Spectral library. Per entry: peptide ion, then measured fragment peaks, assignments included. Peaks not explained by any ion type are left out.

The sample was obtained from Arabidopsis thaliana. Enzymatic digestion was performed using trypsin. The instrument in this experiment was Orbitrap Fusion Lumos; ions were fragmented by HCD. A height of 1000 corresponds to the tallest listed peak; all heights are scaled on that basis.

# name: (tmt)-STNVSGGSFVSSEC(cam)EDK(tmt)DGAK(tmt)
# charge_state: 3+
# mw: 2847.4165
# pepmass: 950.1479
120.081 : 131 [imm F]
230.170 : 908 [intact tag]
289.208 : 94 [a1]
317.202 : 187 [b1]
376.275 : 264 [y1]
390.256 : 74 [a2]
418.250 : 135 [b2]
447.312 : 81 [y2]
488.813 : 800 [y5++]
504.299 : 81 [a3]
504.335 : 1000 [y3]
532.293 : 460 [b3]
546.327 : 158 [y6++]
603.367 : 303 [a4]
619.362 : 167 [y4]
631.362 : 427 [b4]
690.863 : 206 [y8++]
718.394 : 250 [b5]
775.414 : 141 [b6]
798.899 : 87 [y10++]
832.437 : 156 [b7]
842.418 : 284 [y11++]
891.951 : 118 [y12++]
901.455 : 86 [b8-H2O]
919.469 : 332 [b8]
944.143 : 546 [prec-H2O+++]
965.484 : 126 [y13++]
976.619 : 225 [y5]
1009.000 : 66 [y14++]
1048.530 : 70 [b9-H2O]
1066.024 : 141 [y16++]
1066.533 : 390 [b9]
1109.538 : 356 [y17++]
1159.069 : 128 [y18++]
1164.044 : 66 [b18-H2O++]
1165.603 : 235 [b10]
1173.051 : 542 [b18++]
1237.082 : 107 [b20++]
1252.636 : 128 [b11]
1266.613 : 113 [y20++]
1380.711 : 93 [y8]
1468.708 : 76 [b13]
1596.791 : 113 [y10]
1683.824 : 222 [y11]
1872.811 : 167 [b16]
END
Confidence in the match: 0.99

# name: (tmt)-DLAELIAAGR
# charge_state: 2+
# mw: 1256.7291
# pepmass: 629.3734
112.087 : 46 [imm R-NH3]
158.093 : 164 [y1-NH3]
175.119 : 317 [y1]
215.114 : 131 [y2-NH3]
230.171 : 431 [intact tag]
232.141 : 55 [y2]
286.152 : 143 [y3-NH3]
303.178 : 56 [y3]
314.172 : 41 [int LAE]
345.198 : 482 [b1]
357.189 : 116 [y4-NH3]
374.215 : 94 [y4]
430.287 : 96 [a2]
458.283 : 186 [b2]
487.300 : 107 [y5]
501.325 : 40 [a3]
529.320 : 214 [b3]
600.385 : 280 [y6]
620.368 : 179 [prec-H2O++]
658.363 : 671 [b4]
729.427 : 164 [y7]
743.452 : 68 [a5]
771.447 : 1000 [b5]
800.465 : 329 [y8]
884.531 : 366 [b6]
913.548 : 567 [y9]
955.568 : 302 [b7]
1026.606 : 102 [b8]
END
Confidence in the match: 0.99

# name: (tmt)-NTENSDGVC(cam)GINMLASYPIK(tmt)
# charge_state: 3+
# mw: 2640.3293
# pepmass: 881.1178
133.043 : 76 [imm C(cam)]
136.076 : 64 [imm Y]
218.059 : 76 [int C(cam)G]
218.096 : 30 [int NM-CO]
230.170 : 165 [intact tag]
246.091 : 63 [int NM]
285.156 : 35 [int GIN]
293.710 : 51 [y3++]
331.144 : 80 [int C(cam)GI]
344.214 : 29 [b1]
359.175 : 58 [int INM]
376.276 : 449 [y1]
445.187 : 85 [int C(cam)GIN]
445.261 : 30 [b2]
489.360 : 91 [y2]
574.304 : 110 [b3]
586.413 : 1000 [y3]
688.346 : 117 [b4]
749.477 : 164 [y4]
775.380 : 54 [b5]
836.510 : 221 [y5]
890.406 : 206 [b6]
907.546 : 215 [y6]
947.429 : 284 [b7]
1018.502 : 115 [a8]
1020.632 : 69 [y7]
1028.486 : 70 [b8-H2O]
1046.496 : 451 [b8]
1206.526 : 150 [b9]
1263.546 : 273 [b10]
1265.718 : 29 [y9]
1348.637 : 33 [a11]
1376.633 : 95 [b11]
1490.671 : 48 [b12]
END
Confidence in the match: 0.99

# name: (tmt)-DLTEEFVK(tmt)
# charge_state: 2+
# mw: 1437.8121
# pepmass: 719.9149
120.081 : 39 [imm F]
230.170 : 972 [intact tag]
345.198 : 942 [b1]
376.277 : 1000 [y1]
430.287 : 259 [a2]
458.282 : 502 [b2]
475.346 : 403 [y2]
531.336 : 70 [a3]
559.330 : 334 [b3]
622.414 : 583 [y3]
660.378 : 136 [a4]
670.363 : 43 [b4-H2O]
688.374 : 553 [b4]
710.910 : 400 [prec-H2O++]
733.446 : 61 [y4-H2O]
751.456 : 435 [y4]
789.421 : 185 [a5]
817.416 : 937 [b5]
862.483 : 52 [y5-H2O]
880.500 : 380 [y5]
936.491 : 178 [a6]
964.484 : 815 [b6]
981.546 : 492 [y6]
1035.558 : 70 [a7]
1063.552 : 571 [b7]
1094.631 : 439 [y7]
END
Confidence in the match: 0.99